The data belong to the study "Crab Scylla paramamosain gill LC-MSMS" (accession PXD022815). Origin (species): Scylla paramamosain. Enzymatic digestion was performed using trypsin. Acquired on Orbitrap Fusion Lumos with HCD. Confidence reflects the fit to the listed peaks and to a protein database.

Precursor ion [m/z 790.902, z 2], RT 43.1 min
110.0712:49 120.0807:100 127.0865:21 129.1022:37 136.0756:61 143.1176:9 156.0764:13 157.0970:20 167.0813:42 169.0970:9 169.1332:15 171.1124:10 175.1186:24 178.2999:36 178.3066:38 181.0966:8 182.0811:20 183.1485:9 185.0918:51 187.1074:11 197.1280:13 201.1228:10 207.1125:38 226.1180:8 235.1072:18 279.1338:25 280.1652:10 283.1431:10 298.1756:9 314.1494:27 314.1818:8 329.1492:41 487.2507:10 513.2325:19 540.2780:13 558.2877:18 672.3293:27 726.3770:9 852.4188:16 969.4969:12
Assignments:
- 120.0807: Imm-F
- 136.0756: Imm-Y
- 169.0970: b2-H2O+
- 182.0811: y1+
- 187.1074: b2+
- 226.1180: b3-H2O+
- 280.1652: PTV-H2O internal
- 298.1756: PTV internal
- 314.1818: KAN internal
- 329.1492: y2+
- 487.2507: b5+
- 513.2325: y4+
- 540.2780: b6-H2O+
- 558.2877: b6+
- 672.3293: b7+
- 852.4188: b9-H2O+
- 969.4969: b10+
Assignment: VSGDKANPTVVPSFY
Probability: 99%
Backbone bonds with an ion: 8 of 14 | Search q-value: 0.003 | Protein match: Uncharacterized protein (O3P69_000572, A0AAW0UR79) | Position in protein: 63-77 | Organism: Scylla paramamosain | Precursor neutral mass: 1579.789 Da | Cleavage: one end was not made by the enzyme | Order not fixed by the main ion series: V1-S2, G3-K5, P8-V10, P12-S13